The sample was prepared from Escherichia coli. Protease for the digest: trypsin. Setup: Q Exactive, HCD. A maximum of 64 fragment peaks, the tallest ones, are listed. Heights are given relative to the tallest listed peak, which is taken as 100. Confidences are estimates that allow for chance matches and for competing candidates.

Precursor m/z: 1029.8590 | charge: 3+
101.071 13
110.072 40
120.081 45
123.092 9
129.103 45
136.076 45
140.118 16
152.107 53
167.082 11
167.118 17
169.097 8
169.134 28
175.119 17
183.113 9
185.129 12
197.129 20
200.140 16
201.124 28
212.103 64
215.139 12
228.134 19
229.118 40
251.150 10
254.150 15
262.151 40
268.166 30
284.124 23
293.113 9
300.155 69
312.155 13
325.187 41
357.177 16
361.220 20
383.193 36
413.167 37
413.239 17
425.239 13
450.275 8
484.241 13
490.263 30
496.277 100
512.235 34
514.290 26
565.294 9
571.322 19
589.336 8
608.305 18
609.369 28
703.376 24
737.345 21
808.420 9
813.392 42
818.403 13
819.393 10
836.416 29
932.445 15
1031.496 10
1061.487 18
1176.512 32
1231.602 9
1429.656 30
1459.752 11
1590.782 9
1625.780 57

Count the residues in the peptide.
Peptide length = 28 residues.

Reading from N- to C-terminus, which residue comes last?
R (arginine).

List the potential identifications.
DIALTIPNLPADEVPVGK(cr)DENDNVEVSR, near certain

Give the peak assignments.
y1+ = 175.119, y2+ = 262.151, y3+ = 361.220, y4+ = 490.263, y5+ = 589.336, y6+ = 703.376, y7+ = 818.403, y8+ = 932.445, y9+ = 1061.487, y10+ = 1176.512, y12+ = 1429.656, y14+ = 1625.780, y14++ = 813.392, b2+ = 229.118, b3+ = 300.155, b4+ = 413.239, b5+ = 514.290, y5-H2O+ = 571.322, b5-H2O+ = 496.277, a2+ = 201.124, internal PA = 169.097, internal VP-CO = 169.134, internal IA = 185.129, internal VP = 197.129, internal NL-CO = 200.140, internal PN = 212.103, internal LT = 215.139, internal NL = 228.134, internal GK(cr) = 254.150, internal PAD = 284.124, internal K(cr)D = 312.155, internal IPN = 325.187, internal PADE = 413.167, internal EVPV = 425.239, internal PADEV = 512.235, internal PVGK(cr)D = 565.294, internal PNLPAD = 608.305